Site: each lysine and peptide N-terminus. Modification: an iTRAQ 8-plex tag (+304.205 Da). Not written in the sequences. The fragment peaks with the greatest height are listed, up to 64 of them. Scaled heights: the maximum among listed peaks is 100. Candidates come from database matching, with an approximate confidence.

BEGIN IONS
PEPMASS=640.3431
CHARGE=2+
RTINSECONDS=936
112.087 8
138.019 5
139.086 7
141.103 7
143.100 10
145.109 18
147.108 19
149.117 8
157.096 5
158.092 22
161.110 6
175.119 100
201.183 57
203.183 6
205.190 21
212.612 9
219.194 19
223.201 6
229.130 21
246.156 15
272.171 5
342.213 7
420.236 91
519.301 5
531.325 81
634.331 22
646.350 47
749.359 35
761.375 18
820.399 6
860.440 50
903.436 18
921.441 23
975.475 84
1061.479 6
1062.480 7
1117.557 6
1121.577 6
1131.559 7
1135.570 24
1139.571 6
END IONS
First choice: DVDDATLAR
Reliability: 0.99
Competing matches: nothing close
Molecular formula: C46[13C]7H90N15[15N]O20 | Calculated mass: 1278.6722 Da | Precursor mass error: -0.5 ppm | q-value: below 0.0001 | Observed mass: 1278.672 Da
Annotation: y1+ at 175.119; b1+ at 420.236; y5+ at 531.325; y8+ at 860.440; y6+ at 646.350; b4+ at 749.359; b6+ at 921.441; b3+ at 634.331; y1-NH3+ at 158.092; y2-NH3+ at 229.130; b6-H2O+ at 903.436; y7+ at 761.375; y2+ at 246.156; Imm-R-NH3 at 112.087; y3-NH3+ at 342.213; b5+ at 820.399; b2+ at 519.301

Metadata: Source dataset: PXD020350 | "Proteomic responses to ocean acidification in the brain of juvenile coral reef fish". The sample was obtained from Acanthochromis polyacanthus. Recorded for this sample: material: whole brain; time: juvenile, 5 weeks old; extract: protein, tryptic peptides, SCX fractionated; mixed channels: control and elevated CO2 (short-term, long-term, inter-generational) for sensitive and tolerant parental phenotypes. The proteins had been digested by trypsin. Mass spectrometer: Q Exactive HF.